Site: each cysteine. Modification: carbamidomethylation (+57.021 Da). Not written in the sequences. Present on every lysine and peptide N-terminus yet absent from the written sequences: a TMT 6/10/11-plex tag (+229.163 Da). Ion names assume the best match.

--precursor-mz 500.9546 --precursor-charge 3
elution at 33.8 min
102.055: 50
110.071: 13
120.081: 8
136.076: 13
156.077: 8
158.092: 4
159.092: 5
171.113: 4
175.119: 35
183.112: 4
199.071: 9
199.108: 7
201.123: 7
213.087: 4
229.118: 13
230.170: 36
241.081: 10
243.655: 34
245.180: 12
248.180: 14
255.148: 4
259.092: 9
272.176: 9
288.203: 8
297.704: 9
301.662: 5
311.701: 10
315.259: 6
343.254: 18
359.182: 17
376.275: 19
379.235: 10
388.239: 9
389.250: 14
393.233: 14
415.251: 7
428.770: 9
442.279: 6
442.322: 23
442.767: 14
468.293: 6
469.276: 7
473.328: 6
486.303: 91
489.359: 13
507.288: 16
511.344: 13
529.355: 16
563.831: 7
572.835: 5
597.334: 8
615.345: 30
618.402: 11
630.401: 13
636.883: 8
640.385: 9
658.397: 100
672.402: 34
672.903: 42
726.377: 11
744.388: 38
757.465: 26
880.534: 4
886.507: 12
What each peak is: 658.40 = b4, 486.30 = y4, 102.06 = imm(E), 744.39 = y6, 230.17 = tag ion, 175.12 = y1, 243.66 = y4++, 615.35 = y5, 757.47 = b5, 442.32 = b2, 343.25 = b1, 529.36 = b3, 389.25 = y3, 511.34 = b3-H2O, 630.40 = a4, 229.12 = int(EV), 886.51 = b6, 726.38 = y6-H2O, 241.08 = int(EE-H2O), 259.09 = int(EE), 640.39 = b4-H2O, 597.33 = y5-H2O, 288.20 = y2, 199.11 = int(PT), 201.12 = int(EV-CO), 469.28 = y4-NH3, 468.29 = y4-H2O, 315.26 = a1, 171.11 = int(PT-CO), 158.09 = y1-NH3
Top candidate: IVSEVEEPTIR (confidence 99%)
PTMs: only the fixed ones | Molecular formula: C63[13C]4H114N15[15N]O22 | Mass error: +1.4 ppm | Intensity explained: 64% | Cleavages seen: 10 of 10 | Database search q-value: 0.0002 | Species: Oceanidesulfovibrio marinus | Neutral mass: 1499.842 Da | Stretches of unproven order: none

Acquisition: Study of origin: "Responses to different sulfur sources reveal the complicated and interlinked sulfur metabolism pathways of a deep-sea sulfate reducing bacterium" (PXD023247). Sample species: Oceanidesulfovibrio marinus. Experimental condition: run type: fraction series; strain: CS1; material: cells. The protein sample was treated with trypsin for digestion. Tandem mass spectra were obtained on Q Exactive Plus by means of HCD fragmentation.